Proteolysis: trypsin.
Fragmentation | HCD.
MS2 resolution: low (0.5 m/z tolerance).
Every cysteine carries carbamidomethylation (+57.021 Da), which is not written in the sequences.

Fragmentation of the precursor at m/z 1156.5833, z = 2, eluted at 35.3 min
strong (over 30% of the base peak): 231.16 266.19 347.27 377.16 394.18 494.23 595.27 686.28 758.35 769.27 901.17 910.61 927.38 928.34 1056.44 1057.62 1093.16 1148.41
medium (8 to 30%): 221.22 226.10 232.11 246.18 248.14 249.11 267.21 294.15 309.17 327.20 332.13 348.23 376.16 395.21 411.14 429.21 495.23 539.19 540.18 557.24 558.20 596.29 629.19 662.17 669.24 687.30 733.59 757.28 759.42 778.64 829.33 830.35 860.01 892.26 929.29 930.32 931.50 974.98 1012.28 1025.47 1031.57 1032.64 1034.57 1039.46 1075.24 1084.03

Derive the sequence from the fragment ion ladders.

Since the precursor at m/z 1156.5833 has charge 2+, its neutral mass is 2311.152 Da.

y-ion series, C-terminus onward, starting at 19.018 (water plus a proton):
y2 246.18: +227.16 = maybe A + R, or K/Q + V, or L/I + N; order not shown
y3 347.27: +101.09 = T
y4 494.23: +146.96 = F
y5 595.27: +101.04 = T
y6 758.35: +163.08 = Y
y7 829.33: +70.98 = A
y9 1031.57: +202.24 = maybe A + M, or D + S, or T + T; order not shown
Taking the last y ion from MH+ leaves 1280.59 = an unresolved gap

In the b series, reading runs from the N-terminus and begins at a proton (1.007):
b2 266.19: +265.18 = maybe H + K/Q; order not shown
b3 394.18: +127.99 = K/Q
b4 557.24: +163.06 = Y
b5 686.28: +129.04 = E
b6 757.28: +71.00 = A
b8 927.38: +170.10 = maybe A + V, or G + L/I; order not shown
b9 1056.44: +129.06 = E

b 1056.44 plus y 1031.57 differs from the neutral mass plus two protons by 225.16 = maybe K/Q + P; order not shown

Reading, N- to C-terminus: {265.18}(K/Q)YEA{170.10}E{225.16}{202.24}AYTFT{227.16} (unresolved stretches are given as masses).

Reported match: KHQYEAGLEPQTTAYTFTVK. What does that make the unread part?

265.18 Da is KH, whose residues add up to 265.154.
170.10 Da is GL, whose residues add up to 170.106.
225.16 Da is PQ, whose residues add up to 225.111.
202.24 Da is TT, whose residues add up to 202.095.
227.16 Da is VK, whose residues add up to 227.163.
The whole peptide comes to 2311.148 Da, against 2311.152 measured.

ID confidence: 0.99
Interpreted peaks: {"246.18": "y(2)", "248.14": "b(2)-H2O", "249.11": "b(2)-NH3", "266.19": "b(2)", "347.27": "y(3)", "376.16": "b(3)-H2O", "377.16": "b(3)-NH3", "394.18": "b(3)", "395.21": "b(3) M+1", "494.23": "y(4)", "539.19": "b(4)-H2O", "540.18": "b(4)-NH3", "557.24": "b(4)", "595.27": "y(5)", "596.29": "y(5) M+1", "669.24": "b(5)-NH3", "686.28": "b(5)", "687.30": "b(5) M+1", "757.28": "b(6)", "758.35": "y(6)", "759.42": "y(6) M+1", "778.64": "y(14)++", "829.33": "y(7)", "830.35": "y(7) M+1", "927.38": "b(8)", "1031.57": "y(9)", "1039.46": "b(9)-NH3", "1056.44": "b(9)"}